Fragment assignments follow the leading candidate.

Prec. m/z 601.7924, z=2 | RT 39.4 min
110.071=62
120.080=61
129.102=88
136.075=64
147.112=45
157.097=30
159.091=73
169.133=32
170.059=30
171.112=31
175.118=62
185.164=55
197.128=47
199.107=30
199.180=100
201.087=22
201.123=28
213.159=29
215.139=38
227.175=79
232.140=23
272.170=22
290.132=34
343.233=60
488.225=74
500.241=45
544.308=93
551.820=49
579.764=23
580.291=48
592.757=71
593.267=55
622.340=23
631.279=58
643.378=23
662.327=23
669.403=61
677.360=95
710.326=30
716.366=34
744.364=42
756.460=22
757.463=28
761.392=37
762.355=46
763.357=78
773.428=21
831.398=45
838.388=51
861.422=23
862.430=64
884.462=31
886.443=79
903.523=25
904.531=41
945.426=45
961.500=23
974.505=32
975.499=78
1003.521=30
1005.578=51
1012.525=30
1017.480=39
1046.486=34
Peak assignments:
110.071  immonium H
129.102  a1
157.097  b1
175.118  y1
232.140  y2
500.241  y4
631.279  y5
744.364  y6
831.398  y7
1046.486  y9
Candidate: (carb)-LTNSLMMHGR [70%]
Neutral mass: 1201.570 Da

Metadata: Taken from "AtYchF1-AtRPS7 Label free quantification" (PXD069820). Organism(s): Arabidopsis thaliana. Total protein from 11-day-old whole seedlings, chloroform-methanol precipitation, urea lysis, DTT/iodoacetamide, overnight tryptic digestion, C18 desalting; label-free LC-MS/MS on an Orbitrap Fusion Lumos. Sample conditions: material: whole seedlings; time: 11 days old. Proteolysis: trypsin. These are HCD spectra acquired on Orbitrap Fusion Lumos.